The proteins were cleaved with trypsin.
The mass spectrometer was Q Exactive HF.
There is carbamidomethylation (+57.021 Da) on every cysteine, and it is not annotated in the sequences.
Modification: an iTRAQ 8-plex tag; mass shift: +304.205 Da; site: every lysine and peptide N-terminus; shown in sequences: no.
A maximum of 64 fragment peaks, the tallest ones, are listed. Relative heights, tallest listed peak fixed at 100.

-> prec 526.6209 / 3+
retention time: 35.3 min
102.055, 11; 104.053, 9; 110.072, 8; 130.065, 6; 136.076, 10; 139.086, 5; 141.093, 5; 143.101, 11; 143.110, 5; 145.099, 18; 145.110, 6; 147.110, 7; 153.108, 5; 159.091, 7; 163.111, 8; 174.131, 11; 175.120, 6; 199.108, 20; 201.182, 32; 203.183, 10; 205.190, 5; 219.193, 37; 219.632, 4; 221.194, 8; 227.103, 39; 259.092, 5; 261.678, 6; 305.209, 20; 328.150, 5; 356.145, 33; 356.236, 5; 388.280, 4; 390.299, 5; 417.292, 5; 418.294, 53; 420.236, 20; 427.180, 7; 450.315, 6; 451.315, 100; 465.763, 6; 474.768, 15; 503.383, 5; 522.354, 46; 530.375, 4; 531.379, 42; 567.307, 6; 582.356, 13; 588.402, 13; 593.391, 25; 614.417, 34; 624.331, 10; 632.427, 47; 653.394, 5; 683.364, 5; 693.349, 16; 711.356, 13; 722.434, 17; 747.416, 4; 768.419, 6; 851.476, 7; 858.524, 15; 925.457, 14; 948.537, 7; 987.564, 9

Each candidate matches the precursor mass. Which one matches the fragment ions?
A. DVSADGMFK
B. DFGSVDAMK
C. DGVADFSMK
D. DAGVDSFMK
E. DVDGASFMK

B: DFGSVDAMK.

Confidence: 99%
Interpreted peaks:
mz,ion
104.053,M immonium
305.209,cleaved tag
420.236,b1
451.315,y1
567.307,b2
582.356,y2
624.331,b3
653.394,y3
683.364,a4
693.349,b4-H2O
711.356,b4
768.419,y4
925.457,b6